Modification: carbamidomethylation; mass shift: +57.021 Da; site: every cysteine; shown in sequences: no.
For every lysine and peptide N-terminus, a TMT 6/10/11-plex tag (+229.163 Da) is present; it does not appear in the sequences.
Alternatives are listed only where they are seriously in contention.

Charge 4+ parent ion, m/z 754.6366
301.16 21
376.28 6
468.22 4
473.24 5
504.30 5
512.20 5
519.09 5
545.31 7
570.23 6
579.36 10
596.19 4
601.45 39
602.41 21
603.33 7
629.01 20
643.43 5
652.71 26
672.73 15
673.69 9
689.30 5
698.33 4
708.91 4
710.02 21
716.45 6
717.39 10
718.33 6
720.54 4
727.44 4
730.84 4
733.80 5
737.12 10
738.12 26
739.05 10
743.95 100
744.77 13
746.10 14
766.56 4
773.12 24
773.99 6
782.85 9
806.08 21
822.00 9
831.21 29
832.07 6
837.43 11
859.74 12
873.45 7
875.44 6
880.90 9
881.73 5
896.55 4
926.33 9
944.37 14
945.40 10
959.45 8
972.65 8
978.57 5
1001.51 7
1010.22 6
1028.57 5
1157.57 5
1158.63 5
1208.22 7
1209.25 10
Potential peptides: {"TDVTAPDVEVSQPGM[Oxidation]EVDVEAPGAK": 0.90}
Mods: oxidation on M15
Formula: C123[13C]8H213N29[15N]2O47S
Theoretical neutral mass: 3014.5160 Da
Precursor error: +0.4 ppm
Backbone bonds with an ion: 9 of 24
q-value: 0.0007
Organism: Homo sapiens
Measured neutral mass: 3014.517 Da
Residues whose order the peaks leave open: T1-V3, T4-A5, P6-V8, S11-Q12, P13-A21, G23-A24
Interpreted peaks:
mz,ion
376.28,y1
504.30,y3
601.45,y4
773.12,y13++
880.90,y15++
545.31,b3
717.39,b5
1028.57,b8
1157.57,b9
579.36,b9++
629.01,b10++
1208.22,b21++
727.44,b12-H2O++
602.41,y4 13C
718.33,b5 13C

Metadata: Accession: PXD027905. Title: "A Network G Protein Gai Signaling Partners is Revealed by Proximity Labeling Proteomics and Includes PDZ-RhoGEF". Sample from Homo sapiens. The enzyme used for digestion was trypsin. Instrument: Orbitrap Fusion; fragmentation: CID. Fragment tolerance: 0.5 m/z.